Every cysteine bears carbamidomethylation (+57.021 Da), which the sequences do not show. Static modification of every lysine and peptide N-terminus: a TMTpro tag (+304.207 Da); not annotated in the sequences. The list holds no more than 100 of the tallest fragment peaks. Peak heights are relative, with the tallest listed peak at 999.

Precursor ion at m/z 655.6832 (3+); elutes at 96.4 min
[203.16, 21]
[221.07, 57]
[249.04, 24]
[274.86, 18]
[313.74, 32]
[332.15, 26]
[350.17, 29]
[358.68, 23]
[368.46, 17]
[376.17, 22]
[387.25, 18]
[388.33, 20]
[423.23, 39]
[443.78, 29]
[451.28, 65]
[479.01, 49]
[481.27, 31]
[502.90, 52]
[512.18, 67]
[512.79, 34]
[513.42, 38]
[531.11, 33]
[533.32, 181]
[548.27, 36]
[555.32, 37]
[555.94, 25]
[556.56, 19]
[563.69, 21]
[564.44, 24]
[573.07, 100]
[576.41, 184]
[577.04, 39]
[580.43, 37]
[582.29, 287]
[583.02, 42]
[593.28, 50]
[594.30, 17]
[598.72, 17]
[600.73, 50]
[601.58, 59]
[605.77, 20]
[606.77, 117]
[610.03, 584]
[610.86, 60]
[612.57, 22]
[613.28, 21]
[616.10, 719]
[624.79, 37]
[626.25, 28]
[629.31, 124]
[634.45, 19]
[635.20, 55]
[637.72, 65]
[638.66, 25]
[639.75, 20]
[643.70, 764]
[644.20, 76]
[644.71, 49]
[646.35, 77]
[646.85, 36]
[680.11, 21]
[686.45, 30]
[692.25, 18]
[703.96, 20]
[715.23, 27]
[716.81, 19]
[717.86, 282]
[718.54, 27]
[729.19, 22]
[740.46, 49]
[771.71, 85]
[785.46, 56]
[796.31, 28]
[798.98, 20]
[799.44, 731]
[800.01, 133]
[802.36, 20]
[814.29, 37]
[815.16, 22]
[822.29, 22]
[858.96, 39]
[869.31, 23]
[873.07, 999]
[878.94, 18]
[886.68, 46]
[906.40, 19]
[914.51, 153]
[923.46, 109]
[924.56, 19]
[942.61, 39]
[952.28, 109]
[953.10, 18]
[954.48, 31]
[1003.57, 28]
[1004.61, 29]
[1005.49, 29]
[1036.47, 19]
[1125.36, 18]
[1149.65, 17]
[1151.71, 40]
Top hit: AIHFIHQPWYFTT - 99%
Mass error: +0.4 ppm; Share of listed intensity explained: 47%; Cleavages seen: 8 of 12; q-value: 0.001; From protein: Retinaldehyde-binding protein 1 (Rlbp1, Q9Z275); Position in protein: 237-249; Species: Mus musculus; Peptide ends: one end was not made by the enzyme; Residues the ladder does not order: I2-H3, F4-I5, H6-Q7, P8-W9
Ion assignments:
ion	m/z
b11²⁺	873.07
b10²⁺	799.44
b12³⁺ or b8-H2O²⁺	616.10
b11³⁺	582.29
b9²⁺	717.86
b7²⁺	576.41
b10³⁺	533.32
b12-H2O²⁺	914.51
b12²⁺	923.46
y2	221.07
b5	886.68
b7	1151.71
y6	814.29
b3	626.25
b1	376.17
y6 iso1	815.16

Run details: The sample comes from Mus musculus. The digest was prepared with trypsin. Note that the data were acquired on Orbitrap Eclipse with CID fragmentation. Expect fragment mass errors of up to 0.5 m/z.